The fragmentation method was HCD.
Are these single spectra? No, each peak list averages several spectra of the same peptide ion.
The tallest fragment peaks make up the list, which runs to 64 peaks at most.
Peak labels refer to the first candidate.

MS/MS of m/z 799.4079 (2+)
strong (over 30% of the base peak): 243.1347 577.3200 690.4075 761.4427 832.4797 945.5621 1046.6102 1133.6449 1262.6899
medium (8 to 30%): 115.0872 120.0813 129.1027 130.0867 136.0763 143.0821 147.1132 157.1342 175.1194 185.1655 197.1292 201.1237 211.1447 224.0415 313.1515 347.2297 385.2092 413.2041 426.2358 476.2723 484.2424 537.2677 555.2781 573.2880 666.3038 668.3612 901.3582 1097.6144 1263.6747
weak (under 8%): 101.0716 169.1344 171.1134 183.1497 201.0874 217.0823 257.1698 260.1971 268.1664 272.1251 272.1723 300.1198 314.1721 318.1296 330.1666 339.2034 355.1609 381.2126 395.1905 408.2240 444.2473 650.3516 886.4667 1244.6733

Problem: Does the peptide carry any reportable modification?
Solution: Yes. Modification list: phosphorylation on S5.

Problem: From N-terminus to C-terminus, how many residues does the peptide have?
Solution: The peptide has 15 residues.

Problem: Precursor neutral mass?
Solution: 1596.801 Da, the result of (m/z minus 1.00728) times 2.

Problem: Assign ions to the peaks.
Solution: 147.1132 y1+ +K, 260.1971 y2+ +L, 347.2297 y3+ +S, 476.2723 y4+ +E, 577.3200 y5+ +T, 690.4075 y6+ +I, 761.4427 y7+ +A, 832.4797 y8+ +A, 945.5621 y9+ +L, 1046.6102 y10+ +T, 143.0821 b2+ +AA, 385.2092 b4+ +LE, 129.1027 y1-H2O+, 130.0867 y1-NH3+, 1244.6733 y12-H3PO4+, 555.2781 b6-H3PO4+, 668.3612 b7-H3PO4+, 115.0872 a2+, 201.1237 internal SL, 217.0823 internal ES, 243.1347 internal LE, 300.1198 internal TES-H2O, 314.1721 internal ALE, 318.1296 internal TES, 330.1666 internal ESL

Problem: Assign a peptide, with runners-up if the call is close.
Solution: AALES[Phospho]TLAAITESLK
P(correct): 98%
Could also be: n/a